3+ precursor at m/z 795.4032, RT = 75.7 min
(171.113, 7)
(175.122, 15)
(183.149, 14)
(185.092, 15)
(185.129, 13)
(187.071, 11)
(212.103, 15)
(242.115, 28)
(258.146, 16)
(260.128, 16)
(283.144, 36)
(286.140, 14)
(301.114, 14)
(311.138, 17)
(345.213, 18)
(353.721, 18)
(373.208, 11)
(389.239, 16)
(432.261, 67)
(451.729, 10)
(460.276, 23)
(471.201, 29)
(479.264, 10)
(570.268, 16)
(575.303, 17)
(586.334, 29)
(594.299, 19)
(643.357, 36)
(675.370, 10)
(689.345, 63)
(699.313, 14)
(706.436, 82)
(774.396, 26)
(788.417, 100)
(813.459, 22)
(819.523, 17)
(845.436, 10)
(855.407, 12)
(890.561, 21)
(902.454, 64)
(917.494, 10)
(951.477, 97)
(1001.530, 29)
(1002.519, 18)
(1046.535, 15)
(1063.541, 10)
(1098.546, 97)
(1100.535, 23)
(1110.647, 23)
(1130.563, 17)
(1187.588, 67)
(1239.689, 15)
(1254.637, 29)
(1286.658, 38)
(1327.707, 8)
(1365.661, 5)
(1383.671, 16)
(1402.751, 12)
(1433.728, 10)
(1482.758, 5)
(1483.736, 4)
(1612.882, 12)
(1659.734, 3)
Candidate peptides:
* KGFVPNMQVEGVFYVNDALEK (confidence 0.99)
Mods: none; Elemental formula: C109H166N26O32S; Theoretical neutral mass: 2383.1882 Da; Matched intensity: 67%; Backbone bonds with an ion: 14 of 20; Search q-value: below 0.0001; Source protein: RNA-splicing ligase RtcB homolog (Rtcb, Q99LF4); Precursor neutral mass: 2383.188 Da
Ion assignments: internal AL (185.129), internal EG (187.071), internal PN (212.103), y(2)-H2O (258.146), internal FY-CO (283.144), internal VEG (286.140), internal NDA (301.114), internal FY (311.138), y(3) (389.239), b(4) (432.261), b(8)^2 (451.729), y(4) (460.276), internal PNMQ (471.201), internal PNMQV (570.268), y(5) (575.303), b(11)^2 (594.299), b(6) (643.357), y(6) (689.345), internal PNMQVE (699.313), b(7) (774.396), y(7) (788.417), b(8) (902.454), y(8) (951.477), b(9) (1001.530), y(9) (1098.546), b(10) (1130.563), b(11) (1187.588), y(11) (1254.637), b(12) (1286.658), y(12)-H2O (1365.661), y(12) (1383.671), b(13) (1433.728), y(13) (1482.758)

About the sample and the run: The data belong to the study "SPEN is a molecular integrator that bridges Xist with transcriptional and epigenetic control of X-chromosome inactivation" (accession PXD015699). The sample was sourced from Mus musculus. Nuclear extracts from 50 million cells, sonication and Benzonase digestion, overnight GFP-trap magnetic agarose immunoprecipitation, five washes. Experimental condition: material: nuclear extract; extract: GFP-trap immunoprecipitate. Digest: trypsin. Instrument: Q Exactive HF-X; fragmentation: HCD.